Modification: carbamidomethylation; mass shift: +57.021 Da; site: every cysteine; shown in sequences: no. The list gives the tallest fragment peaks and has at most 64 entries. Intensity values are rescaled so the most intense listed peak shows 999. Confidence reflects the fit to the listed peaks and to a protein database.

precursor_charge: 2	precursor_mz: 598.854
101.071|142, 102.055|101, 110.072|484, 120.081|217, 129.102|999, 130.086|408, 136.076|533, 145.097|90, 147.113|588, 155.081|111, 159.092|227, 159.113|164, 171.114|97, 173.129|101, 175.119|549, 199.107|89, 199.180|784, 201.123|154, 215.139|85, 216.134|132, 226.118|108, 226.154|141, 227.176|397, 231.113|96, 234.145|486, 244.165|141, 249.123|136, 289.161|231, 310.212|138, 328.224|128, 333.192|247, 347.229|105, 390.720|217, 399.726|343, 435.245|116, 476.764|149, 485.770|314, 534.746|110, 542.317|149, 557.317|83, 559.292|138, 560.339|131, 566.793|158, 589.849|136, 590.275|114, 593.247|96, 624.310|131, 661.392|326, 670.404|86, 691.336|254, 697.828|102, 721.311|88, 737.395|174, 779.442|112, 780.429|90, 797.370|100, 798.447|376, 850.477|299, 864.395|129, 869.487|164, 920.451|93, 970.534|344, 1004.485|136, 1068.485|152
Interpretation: LLTAHTAAALSK
Chance of being right: 99%
Elemental formula: C53H93N15O16
Calculated monoisotopic mass: 1195.6925 Da
Intensity explained: 60%
Bond coverage: 10 of 11
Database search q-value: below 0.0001
Protein: NADH dehydrogenase (Ubiquinone) flavoprotein 3 (Ndufv3, Q91WP8)
Protein positions: 67-78
Organism: Mus musculus
Precursor neutral mass: 1195.693 Da
Identified fragments:
| m/z | ion |
|---|---|
| 147.113 | y1 |
| 234.145 | y2 |
| 347.229 | y3 |
| 560.339 | y6 |
| 661.392 | y7 |
| 798.447 | y8 |
| 399.726 | y8^2 |
| 869.487 | y9 |
| 435.245 | y9^2 |
| 970.534 | y10 |
| 485.770 | y10^2 |
| 542.317 | y11^2 |
| 227.176 | b2 |
| 328.224 | b3 |
| 779.442 | b8 |
| 850.477 | b9 |
| 129.102 | y1-H2O |
| 130.086 | y1-NH3 |
| 216.134 | y2-H2O |
| 780.429 | y8-H2O |
| 390.720 | y8-H2O^2 |
| 476.764 | y10-H2O^2 |
| 310.212 | b3-H2O |
| 199.180 | a2 |
| 589.849 | parent-H2O^2 |
| 173.129 | internal-LS-CO |
| 201.123 | internal-LS |
| 215.139 | internal-LT |
| 110.072 | immonium H |

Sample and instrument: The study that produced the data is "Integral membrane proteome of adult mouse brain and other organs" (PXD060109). The sample was taken from Mus musculus. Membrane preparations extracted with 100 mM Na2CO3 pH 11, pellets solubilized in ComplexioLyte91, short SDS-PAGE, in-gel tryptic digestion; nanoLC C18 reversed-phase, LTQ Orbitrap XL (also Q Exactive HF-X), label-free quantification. Recorded for this sample: genotype: wild type; material: lung; extract: integral membrane fraction (carbonate-extracted); time: adult. Peptides were generated by digestion with trypsin.